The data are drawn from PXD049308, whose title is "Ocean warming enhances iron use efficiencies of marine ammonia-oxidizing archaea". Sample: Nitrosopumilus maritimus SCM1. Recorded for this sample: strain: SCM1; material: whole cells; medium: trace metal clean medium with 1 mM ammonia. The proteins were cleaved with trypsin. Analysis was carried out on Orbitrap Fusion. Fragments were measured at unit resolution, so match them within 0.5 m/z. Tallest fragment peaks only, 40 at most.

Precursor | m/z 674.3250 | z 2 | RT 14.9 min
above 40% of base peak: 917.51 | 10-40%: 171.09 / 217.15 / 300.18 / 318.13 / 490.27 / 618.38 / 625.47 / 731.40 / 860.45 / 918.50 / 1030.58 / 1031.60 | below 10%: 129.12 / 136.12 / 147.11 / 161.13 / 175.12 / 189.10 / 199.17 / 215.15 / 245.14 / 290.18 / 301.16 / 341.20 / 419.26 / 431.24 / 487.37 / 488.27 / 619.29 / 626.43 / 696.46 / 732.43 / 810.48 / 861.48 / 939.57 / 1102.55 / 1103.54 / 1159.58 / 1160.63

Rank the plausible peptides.
TSEIGELQAEDR
Reliability: 99%

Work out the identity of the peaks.
y1 175.12
y3 419.26
y4 490.27
y5 618.38
y6 731.40
y7 860.45
y8 917.51
y9 1030.58
y10 1159.58
b2 189.10
b3 318.13
b4 431.24
b5 488.27
b2-H2O 171.09
b3-H2O 300.18
a2 161.13
y5+i 619.29
y6+i 732.43
y7+i 861.48
y8+i 918.50
y9+i 1031.60
y10+i 1160.63

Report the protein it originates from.
Leucine--tRNA ligase (leuS, A9A564), residues 684 to 695.

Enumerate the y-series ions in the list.
y1, y3, y4, y5, y6, y7, y8, y9 and y10.

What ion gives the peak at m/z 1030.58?
The ion y9 gives the peak at m/z 1030.58; it corresponds to the last 9 residues (IGELQAEDR), charge 1+.